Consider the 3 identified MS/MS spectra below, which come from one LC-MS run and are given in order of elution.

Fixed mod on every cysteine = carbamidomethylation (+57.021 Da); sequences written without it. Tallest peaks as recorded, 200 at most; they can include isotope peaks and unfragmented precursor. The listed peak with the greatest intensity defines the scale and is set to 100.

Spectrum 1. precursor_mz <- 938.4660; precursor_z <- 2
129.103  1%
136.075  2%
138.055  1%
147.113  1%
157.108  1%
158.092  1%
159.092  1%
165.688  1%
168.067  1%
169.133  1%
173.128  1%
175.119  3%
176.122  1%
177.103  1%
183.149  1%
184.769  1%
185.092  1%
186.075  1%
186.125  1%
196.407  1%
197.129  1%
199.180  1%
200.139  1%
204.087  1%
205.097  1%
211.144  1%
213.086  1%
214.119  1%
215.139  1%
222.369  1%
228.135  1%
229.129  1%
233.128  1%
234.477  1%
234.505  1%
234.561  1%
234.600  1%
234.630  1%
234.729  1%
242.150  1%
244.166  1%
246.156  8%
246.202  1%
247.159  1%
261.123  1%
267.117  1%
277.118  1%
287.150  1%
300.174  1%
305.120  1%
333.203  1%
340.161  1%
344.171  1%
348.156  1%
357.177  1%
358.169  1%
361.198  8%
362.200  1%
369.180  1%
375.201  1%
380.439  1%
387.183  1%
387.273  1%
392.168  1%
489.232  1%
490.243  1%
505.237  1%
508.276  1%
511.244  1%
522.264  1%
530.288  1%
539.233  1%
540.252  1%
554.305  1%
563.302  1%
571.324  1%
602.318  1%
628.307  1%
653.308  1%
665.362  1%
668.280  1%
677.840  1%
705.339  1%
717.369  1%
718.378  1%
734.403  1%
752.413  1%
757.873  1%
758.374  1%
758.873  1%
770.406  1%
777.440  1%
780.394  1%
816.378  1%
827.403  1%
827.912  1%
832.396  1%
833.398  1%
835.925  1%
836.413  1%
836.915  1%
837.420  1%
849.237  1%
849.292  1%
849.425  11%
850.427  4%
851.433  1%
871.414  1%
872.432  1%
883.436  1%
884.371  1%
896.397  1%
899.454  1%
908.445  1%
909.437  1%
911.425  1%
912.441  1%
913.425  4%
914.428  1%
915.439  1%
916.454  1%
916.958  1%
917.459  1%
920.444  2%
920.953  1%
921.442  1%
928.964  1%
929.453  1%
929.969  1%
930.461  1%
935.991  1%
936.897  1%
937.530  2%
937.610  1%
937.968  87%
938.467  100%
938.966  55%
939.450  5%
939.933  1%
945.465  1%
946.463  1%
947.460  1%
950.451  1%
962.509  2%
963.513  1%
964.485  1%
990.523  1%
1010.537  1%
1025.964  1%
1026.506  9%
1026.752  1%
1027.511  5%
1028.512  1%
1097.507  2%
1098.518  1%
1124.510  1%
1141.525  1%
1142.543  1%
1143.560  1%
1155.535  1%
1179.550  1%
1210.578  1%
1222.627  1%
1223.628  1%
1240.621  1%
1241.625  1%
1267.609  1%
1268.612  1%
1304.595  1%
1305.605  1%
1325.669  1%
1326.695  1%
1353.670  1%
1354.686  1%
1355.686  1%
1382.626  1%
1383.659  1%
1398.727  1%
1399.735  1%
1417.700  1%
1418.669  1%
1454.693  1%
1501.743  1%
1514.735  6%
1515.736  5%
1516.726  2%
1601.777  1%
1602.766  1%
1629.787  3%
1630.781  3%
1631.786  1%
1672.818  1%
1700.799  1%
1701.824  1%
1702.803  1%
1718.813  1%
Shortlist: {"GFRPLYDIPYMFEAR as its M+1 isotope": "99%"}
Organism: Psylliodes chrysocephalus; Neutral mass: 1874.917 Da (M+1 peak)
Ion assignments: 175.119 y1, 246.156 y2, 375.201 y3, 522.264 y4, 653.308 y5, 816.378 y6, 913.425 y7, 1026.506 y8, 1141.525 y9, 1304.595 y10, 1514.735 y12, 757.873 y12²⁺, 835.925 y13²⁺, 205.097 b2, 361.198 b3, 734.403 b6, 849.425 b7, 962.509 b8, 530.288 b9²⁺, 1222.627 b10, 1353.670 b11, 1629.787 b13, 1700.799 b14, 157.108 y1-H2O, 158.092 y1-NH3, 229.129 y2-NH3, 358.169 y3-NH3, 505.237 y4-NH3, 896.397 y7-NH3, 1124.510 y9-NH3, 827.403 y13-NH3²⁺, 344.171 b3-NH3, 554.305 b5-NH3, 717.369 b6-NH3, 832.396 b7-NH3, 177.103 a2, 333.203 a3, 1325.669 a11, 1601.777 a13, 1672.818 a14, 928.964 precursor-H2O²⁺, 929.453 precursor-NH3²⁺, 937.968 precursor²⁺, 183.149 int. PL-CO, 211.144 int. PL, 233.128 int. PY-CO, 261.123 int. PY, 277.118 int. FE, 348.156 int. FEA, 489.232 int. PLYD, 539.233 int. PYMF, 602.318 int. PLYDI, 668.280 int. PYMFE, 136.075 imm(Y), 176.122 y1 isotope, 247.159 y2 isotope, 362.200 b3 isotope, 718.378 b6-NH3 isotope, 758.374 y12²⁺ isotope, 758.873 y12²⁺ 2nd isotope, 827.912 y13-NH3²⁺ isotope, 833.398 b7-NH3 isotope, 850.427 b7 isotope, 851.433 b7 2nd isotope, 914.428 y7 isotope, 915.439 y7 2nd isotope, 938.467 precursor²⁺ isotope, 938.966 precursor²⁺ 2nd isotope, 963.513 b8 isotope, 1027.511 y8 isotope, 1028.512 y8 2nd isotope, 1223.628 b10 isotope, 1305.605 y10 isotope, 1515.736 y12 isotope, 1630.781 b13 isotope, 1631.786 b13 2nd isotope

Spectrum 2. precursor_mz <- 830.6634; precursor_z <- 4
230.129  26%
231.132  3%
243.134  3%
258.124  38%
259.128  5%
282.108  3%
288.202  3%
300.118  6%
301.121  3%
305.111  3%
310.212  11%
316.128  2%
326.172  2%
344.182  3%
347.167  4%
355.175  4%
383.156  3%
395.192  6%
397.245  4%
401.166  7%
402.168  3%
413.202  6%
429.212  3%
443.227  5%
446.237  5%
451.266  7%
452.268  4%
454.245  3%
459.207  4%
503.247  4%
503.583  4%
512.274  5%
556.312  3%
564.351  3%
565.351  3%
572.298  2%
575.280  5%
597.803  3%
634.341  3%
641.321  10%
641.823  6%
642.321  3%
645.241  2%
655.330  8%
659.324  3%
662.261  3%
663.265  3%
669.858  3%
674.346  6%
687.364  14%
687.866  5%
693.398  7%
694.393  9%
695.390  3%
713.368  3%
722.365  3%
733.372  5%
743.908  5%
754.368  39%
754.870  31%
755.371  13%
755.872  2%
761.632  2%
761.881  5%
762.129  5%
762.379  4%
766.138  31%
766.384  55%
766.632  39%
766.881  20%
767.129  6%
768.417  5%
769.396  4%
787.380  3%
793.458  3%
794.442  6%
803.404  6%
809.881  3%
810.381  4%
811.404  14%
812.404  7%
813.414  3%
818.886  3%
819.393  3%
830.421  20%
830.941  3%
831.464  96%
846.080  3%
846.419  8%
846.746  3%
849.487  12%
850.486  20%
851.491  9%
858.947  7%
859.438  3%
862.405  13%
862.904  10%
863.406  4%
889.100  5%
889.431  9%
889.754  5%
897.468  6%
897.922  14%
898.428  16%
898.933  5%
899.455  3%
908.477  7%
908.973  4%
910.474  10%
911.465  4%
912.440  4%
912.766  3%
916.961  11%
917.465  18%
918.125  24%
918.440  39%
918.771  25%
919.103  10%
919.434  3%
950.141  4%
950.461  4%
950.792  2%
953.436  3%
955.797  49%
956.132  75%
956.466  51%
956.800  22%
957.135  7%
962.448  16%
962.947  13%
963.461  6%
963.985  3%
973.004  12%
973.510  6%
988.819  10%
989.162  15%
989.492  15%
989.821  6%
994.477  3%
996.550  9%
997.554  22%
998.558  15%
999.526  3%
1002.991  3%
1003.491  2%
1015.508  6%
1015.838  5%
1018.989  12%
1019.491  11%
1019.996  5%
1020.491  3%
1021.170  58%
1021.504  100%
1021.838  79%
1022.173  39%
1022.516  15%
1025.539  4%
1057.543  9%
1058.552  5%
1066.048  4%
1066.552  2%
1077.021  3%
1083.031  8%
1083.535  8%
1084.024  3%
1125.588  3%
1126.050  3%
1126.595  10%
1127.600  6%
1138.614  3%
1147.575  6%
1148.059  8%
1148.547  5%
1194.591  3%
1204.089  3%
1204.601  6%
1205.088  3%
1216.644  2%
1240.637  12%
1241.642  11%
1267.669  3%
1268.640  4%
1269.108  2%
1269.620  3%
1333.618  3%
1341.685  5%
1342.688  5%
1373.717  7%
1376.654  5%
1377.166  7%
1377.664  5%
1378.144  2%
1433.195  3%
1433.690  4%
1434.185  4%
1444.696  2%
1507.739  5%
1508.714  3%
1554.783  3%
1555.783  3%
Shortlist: {"AWPVISEEIEKLEASEPESHFVHVEVGDR as its M+1 isotope": "99%"}
Organism: Psylliodes chrysocephalus; Neutral mass: 3318.624 Da (M+1 peak)
Ion assignments: 347.167 y3, 446.237 y4, 575.280 y5, 674.346 y6, 811.404 y7, 910.474 y8, 1057.543 y9, 1194.591 y10, 597.803 y10²⁺, 641.321 y11²⁺, 1507.739 y13, 754.368 y13²⁺, 503.247 y13³⁺, 818.886 y14²⁺, 862.405 y15²⁺, 897.922 y16²⁺, 962.448 y17²⁺, 1018.989 y18²⁺, 1083.031 y19²⁺, 722.365 y19³⁺, 1147.575 y20²⁺, 1204.089 y21²⁺, 1268.640 y22²⁺, 846.080 y22³⁺, 889.100 y23³⁺, 1376.654 y24²⁺, 1433.195 y25²⁺, 955.797 y25³⁺, 988.819 y26³⁺, 1021.170 y27³⁺, 766.138 y27⁴⁺, 258.124 b2, 355.175 b3, 454.245 b4, 912.440 b8, 1025.539 b9, 1205.088 b21²⁺, 429.212 y4-NH3, 809.881 y14-H2O²⁺, 810.381 y14-NH3²⁺, 953.436 y17-H2O²⁺, 230.129 a2, 243.134 int. EI, 310.212 int. PVI, 397.245 int. PVIS, 401.166 int. EVGD, 459.207 int. ISEE, 655.330 int. PVISEE, 231.132 a2 isotope, 259.128 b2 isotope, 402.168 int. EVGD isotope, 503.583 y13³⁺ isotope, 641.823 y11²⁺ isotope, 642.321 y11²⁺ 2nd isotope, 754.870 y13²⁺ isotope, 755.371 y13²⁺ 2nd isotope, 755.872 y13²⁺ 3rd isotope, 766.384 y27⁴⁺ isotope, 766.632 y27⁴⁺ 2nd isotope, 766.881 y27⁴⁺ 3rd isotope, 812.404 y7 isotope, 813.414 y7 2nd isotope, 819.393 y14²⁺ isotope, 846.419 y22³⁺ isotope, 846.746 y22³⁺ 2nd isotope, 862.904 y15²⁺ isotope, 863.406 y15²⁺ 2nd isotope, 889.431 y23³⁺ isotope, 898.428 y16²⁺ isotope, 898.933 y16²⁺ 2nd isotope, 956.132 y25³⁺ isotope, 956.466 y25³⁺ 2nd isotope, 956.800 y25³⁺ 3rd isotope, 962.947 y17²⁺ isotope, 989.162 y26³⁺ isotope, 989.492 y26³⁺ 2nd isotope, 989.821 y26³⁺ 3rd isotope, 1019.491 y18²⁺ isotope, 1019.996 y18²⁺ 2nd isotope, 1020.491 y18²⁺ 3rd isotope, 1021.504 y27³⁺ isotope, 1021.838 y27³⁺ 2nd isotope, 1022.173 y27³⁺ 3rd isotope, 1058.552 y9 isotope, 1083.535 y19²⁺ isotope, 1204.601 y21²⁺ isotope, 1377.166 y24²⁺ isotope, 1377.664 y24²⁺ 2nd isotope, 1433.690 y25²⁺ isotope, 1434.185 y25²⁺ 2nd isotope

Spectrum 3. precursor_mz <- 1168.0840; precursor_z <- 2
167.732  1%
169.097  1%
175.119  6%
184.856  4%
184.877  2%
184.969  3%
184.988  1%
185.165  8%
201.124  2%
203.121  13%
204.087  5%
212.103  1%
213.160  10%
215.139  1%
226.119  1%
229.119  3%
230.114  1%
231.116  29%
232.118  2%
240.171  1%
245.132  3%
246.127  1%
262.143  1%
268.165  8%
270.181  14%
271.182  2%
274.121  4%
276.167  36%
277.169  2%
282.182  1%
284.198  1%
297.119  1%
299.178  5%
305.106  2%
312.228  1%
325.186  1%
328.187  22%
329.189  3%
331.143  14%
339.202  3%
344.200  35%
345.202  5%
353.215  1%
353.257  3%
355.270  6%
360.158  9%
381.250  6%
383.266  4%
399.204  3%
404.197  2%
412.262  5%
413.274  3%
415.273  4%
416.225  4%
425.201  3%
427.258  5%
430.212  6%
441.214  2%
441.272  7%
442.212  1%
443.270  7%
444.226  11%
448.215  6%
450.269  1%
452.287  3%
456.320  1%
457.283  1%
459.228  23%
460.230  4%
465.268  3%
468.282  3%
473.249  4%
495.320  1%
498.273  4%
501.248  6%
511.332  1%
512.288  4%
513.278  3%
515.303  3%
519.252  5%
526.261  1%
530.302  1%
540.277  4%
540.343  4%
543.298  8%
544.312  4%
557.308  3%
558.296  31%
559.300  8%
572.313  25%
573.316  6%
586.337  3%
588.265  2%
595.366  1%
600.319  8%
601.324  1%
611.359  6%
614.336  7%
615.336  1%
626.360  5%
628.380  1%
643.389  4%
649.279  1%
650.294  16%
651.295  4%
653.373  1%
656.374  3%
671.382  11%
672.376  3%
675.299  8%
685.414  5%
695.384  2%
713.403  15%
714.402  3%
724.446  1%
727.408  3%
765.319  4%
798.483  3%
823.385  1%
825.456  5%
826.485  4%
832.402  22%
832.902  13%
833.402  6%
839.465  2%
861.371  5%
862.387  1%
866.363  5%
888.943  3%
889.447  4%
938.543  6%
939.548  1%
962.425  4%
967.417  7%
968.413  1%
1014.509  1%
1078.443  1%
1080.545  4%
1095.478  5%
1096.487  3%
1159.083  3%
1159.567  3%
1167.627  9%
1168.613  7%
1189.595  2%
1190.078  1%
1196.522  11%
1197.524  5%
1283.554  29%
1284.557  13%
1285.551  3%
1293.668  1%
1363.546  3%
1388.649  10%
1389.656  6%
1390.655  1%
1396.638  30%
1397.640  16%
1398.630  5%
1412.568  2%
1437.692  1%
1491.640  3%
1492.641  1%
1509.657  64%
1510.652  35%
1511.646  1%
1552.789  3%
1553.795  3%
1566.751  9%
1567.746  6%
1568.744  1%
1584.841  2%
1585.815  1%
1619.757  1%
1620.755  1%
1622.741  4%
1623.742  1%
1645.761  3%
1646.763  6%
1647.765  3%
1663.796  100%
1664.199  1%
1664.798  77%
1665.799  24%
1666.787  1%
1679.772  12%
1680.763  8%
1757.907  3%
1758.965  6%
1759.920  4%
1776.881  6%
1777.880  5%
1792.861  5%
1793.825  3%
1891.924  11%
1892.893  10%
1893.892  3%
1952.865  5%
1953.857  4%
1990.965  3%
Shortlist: {"MVLVDLPGIISTQTTDMAGDTR as its M+1 isotope": "99%"}
Organism: Psylliodes chrysocephalus; Neutral mass: 2334.153 Da (M+1 peak)
Ion assignments: 175.119 y1, 276.167 y2, 448.215 y4, 519.252 y5, 650.294 y6, 765.319 y7, 866.363 y8, 967.417 y9, 1095.478 y10, 1196.522 y11, 1283.554 y12, 1396.638 y13, 1566.751 y15, 1663.796 y16, 832.402 y16²⁺, 1776.881 y17, 888.943 y17²⁺, 1891.924 y18, 1990.965 y19, 231.116 b2, 344.200 b3, 443.270 b4, 558.296 b5, 671.382 b6, 825.456 b8, 938.543 b9, 1078.443 y10-NH3, 1646.763 y16-NH3, 653.373 b6-H2O, 203.121 a2, 415.273 a4, 530.302 a5, 643.389 a6, 1159.083 precursor-NH3²⁺, 185.165 int. VL-CO, 201.124 int. IS, 212.103 int. TQ-H2O, 213.160 int. VL, 229.119 int. DL, 230.114 int. TQ, 268.165 int. LPG, 284.198 int. GII, 312.228 int. VLV, 328.187 int. LVD, 381.250 int. LPGI, 427.258 int. VLVD, 441.272 int. LVDL, 468.282 int. PGIIS, 232.118 b2 isotope, 277.169 y2 isotope, 329.189 int. LVD isotope, 345.202 b3 isotope, 559.300 b5 isotope, 651.295 y6 isotope, 832.902 y16²⁺ isotope, 833.402 y16²⁺ 2nd isotope, 889.447 y17²⁺ isotope, 939.548 b9 isotope, 968.413 y9 isotope, 1096.487 y10 isotope, 1197.524 y11 isotope, 1284.557 y12 isotope, 1285.551 y12 2nd isotope, 1397.640 y13 isotope, 1567.746 y15 isotope, 1568.744 y15 2nd isotope, 1647.765 y16-NH3 isotope, 1664.798 y16 isotope, 1665.799 y16 2nd isotope, 1777.880 y17 isotope

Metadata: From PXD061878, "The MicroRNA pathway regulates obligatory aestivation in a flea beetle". Species: Psylliodes chrysocephalus. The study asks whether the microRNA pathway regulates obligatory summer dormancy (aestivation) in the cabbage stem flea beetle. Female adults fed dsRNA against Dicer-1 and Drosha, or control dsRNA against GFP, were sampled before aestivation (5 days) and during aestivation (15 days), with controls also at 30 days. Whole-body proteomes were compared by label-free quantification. Recorded for this sample: material: whole body, adult females (pool of 4). Proteins were proteolysed with trypsin. Instrument used: Q Exactive. Fragmentation used: HCD.